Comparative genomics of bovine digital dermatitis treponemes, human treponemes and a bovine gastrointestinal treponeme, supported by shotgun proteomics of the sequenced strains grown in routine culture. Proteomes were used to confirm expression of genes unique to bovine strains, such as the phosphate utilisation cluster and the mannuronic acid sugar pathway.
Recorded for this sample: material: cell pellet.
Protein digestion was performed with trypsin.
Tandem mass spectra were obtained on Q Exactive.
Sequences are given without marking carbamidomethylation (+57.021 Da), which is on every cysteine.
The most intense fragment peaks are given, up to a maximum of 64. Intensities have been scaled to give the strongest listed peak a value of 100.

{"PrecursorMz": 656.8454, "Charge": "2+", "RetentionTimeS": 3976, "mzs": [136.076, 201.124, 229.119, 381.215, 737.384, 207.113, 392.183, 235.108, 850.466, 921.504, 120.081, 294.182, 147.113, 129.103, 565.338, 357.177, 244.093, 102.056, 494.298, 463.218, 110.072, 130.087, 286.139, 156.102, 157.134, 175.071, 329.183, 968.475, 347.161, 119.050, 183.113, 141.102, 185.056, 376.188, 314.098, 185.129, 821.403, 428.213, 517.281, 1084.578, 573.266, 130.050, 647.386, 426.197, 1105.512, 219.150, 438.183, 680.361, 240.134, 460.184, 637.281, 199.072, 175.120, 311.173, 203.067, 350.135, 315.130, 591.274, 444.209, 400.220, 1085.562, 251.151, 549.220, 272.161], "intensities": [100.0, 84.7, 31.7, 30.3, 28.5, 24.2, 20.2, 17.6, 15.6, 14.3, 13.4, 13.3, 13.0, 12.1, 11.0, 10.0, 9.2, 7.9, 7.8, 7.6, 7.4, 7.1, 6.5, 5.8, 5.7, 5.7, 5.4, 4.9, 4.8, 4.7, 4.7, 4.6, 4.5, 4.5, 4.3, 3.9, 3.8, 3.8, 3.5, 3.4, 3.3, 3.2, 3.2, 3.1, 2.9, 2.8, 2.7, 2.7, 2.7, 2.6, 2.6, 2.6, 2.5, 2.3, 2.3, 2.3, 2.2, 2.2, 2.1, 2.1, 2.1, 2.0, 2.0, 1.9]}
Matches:
  DIYAIGDAISFK [99%]
Modified residues: none
Formula: C61H93N13O19
Backbone bonds with an ion: 10 of 11
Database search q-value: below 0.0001
Neutral mass: 1311.676 Da
Stretches of unproven order: D1-I2
Ions assigned:
ion	m/z
immonium F	120.081
y1-H2O	129.103
y1-NH3	130.087
immonium Y	136.076
y1	147.113
int. AI-CO	157.134
int. AI	185.129
a2	201.124
int. YA-CO	207.113
b2	229.119
int. YA	235.108
int. GDA	244.093
int. AIS	272.161
int. IGD	286.139
y2	294.182
int. AIGD	357.177
y3	381.215
b3	392.183
b4	463.218
y4	494.298
y5	565.338
y6	680.361
y7	737.384
y8	850.466
y9	921.504
y10	1084.578
Probably mixed in: DSEYASVLHFALAQCMK/3 at m/z 657.31, with b2 203.067, y3 438.183, y5 637.281, y7 821.403, y8 968.475